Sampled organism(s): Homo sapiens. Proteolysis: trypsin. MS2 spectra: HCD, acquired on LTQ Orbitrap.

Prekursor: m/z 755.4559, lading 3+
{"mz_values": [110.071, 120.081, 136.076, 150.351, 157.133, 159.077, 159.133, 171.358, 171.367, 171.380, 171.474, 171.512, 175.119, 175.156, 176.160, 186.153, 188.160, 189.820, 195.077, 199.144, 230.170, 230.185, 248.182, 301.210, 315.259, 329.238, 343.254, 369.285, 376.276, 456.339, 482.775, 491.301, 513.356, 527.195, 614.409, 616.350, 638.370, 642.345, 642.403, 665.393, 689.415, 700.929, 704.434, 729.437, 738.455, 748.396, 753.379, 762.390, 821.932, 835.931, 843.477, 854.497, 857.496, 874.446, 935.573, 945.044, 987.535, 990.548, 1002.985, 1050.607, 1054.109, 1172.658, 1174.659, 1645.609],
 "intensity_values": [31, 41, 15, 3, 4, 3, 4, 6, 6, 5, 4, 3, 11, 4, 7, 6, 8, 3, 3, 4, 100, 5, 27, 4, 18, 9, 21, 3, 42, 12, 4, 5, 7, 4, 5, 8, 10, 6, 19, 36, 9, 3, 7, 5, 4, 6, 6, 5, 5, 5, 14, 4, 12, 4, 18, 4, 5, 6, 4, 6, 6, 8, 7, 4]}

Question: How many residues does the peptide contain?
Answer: The peptide has 15 residues.

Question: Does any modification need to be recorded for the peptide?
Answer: Affirmative: a TMT 6/10/11-plex tag on the N-terminus, a TMT 6/10/11-plex tag on K8, deamidation on N9 and a TMT 6/10/11-plex tag on K15.

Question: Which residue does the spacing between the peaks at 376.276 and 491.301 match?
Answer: A residue mass of 115.027, that of aspartate (D), matches the observed gap of 115.025.

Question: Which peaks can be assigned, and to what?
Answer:
230.17	tag ion
376.28	y1+
120.08	Imm-F
665.39	b9++
343.25	b1+
935.57	y6+
315.26	a1+
456.34	b2+
857.50	b7+
638.37	y3+
704.43	y8++
1050.61	y7+
491.30	y2+
614.41	b4+
854.50	y12++
945.04	b14++

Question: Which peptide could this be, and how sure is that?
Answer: [TMT6plex]-ILTGGADK[TMT6plex]N[Deamidated]VVVFDK[TMT6plex]
ID confidence: 99%
Could also be: none close

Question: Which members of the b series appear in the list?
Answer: b1, b2, b4, b7, b9 and b14.

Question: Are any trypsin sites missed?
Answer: n = 1; after K8.